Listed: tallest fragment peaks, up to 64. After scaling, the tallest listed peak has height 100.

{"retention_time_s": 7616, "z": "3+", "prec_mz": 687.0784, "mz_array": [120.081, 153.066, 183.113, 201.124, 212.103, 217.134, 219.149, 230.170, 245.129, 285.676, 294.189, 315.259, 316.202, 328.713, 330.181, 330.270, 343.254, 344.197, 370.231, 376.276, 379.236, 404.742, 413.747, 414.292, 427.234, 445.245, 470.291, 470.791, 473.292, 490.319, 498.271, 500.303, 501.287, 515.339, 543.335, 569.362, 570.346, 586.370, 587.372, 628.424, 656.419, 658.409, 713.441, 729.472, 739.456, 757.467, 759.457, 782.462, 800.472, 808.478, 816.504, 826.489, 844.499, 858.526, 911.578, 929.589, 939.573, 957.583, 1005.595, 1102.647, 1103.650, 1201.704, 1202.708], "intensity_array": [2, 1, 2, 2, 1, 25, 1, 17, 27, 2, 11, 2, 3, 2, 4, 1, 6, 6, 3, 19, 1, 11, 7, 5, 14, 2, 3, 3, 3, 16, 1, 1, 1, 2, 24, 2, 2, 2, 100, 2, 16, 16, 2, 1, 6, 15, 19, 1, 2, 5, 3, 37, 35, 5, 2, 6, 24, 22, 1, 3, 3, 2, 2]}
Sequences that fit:
1. (tmt)-IAELTSLPFVTAPNK(tmt) [99%]
Modifications: a TMT 6/10/11-plex tag on the N-terminus and a TMT 6/10/11-plex tag on K15
Chemical formula: C90[13C]8H161N19[15N]2O26
Mass error: +0.1 ppm
Explained intensity: 87%
From protein: fumarate hydratase (Fum1, Q8SXM1)
Organism: Drosophila melanogaster
Marked peaks:
120.081	imm F
183.113	SL-18 internal
201.124	SL internal
212.103	PN internal
217.134	PF-28 internal
230.170	intact tag
245.129	PF internal
285.676	y3-17^2
294.189	y3^2
315.259	a1
343.254	b1
344.197	PFV internal
376.276	y1
414.292	b2
445.245	SLPF internal
473.292	y2-17
490.319	y2
515.339	a3
543.335	b3
569.362	y3-18
570.346	y3-17
587.372	y3
628.424	a4
656.419	b4
658.409	y4
729.472	a5
739.456	b5-18
757.467	b5
759.457	y5
816.504	a6
826.489	b6-18
844.499	b6
858.526	y6
929.589	a7
939.573	b7-18
957.583	b7
1005.595	y7
1102.647	y8
1103.650	y8 isotope
1201.704	b9
1202.708	b9 isotope

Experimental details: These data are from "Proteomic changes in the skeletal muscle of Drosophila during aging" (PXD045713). This one is from Drosophila melanogaster. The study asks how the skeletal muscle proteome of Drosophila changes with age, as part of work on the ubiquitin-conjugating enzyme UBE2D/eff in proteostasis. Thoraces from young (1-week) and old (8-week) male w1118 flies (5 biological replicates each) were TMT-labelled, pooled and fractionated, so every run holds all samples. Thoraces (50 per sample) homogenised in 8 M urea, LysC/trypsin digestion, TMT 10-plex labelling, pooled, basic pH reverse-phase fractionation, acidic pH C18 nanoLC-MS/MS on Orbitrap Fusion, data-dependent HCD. Conditions of this sample: run type: fraction series; strain: w1118; material: thorax (skeletal muscle), male; mixed conditions: age 1 week and 8 weeks; fraction: 13. Digestion of the proteins employed trypsin. Data were collected with HCD fragmentation on Orbitrap Fusion.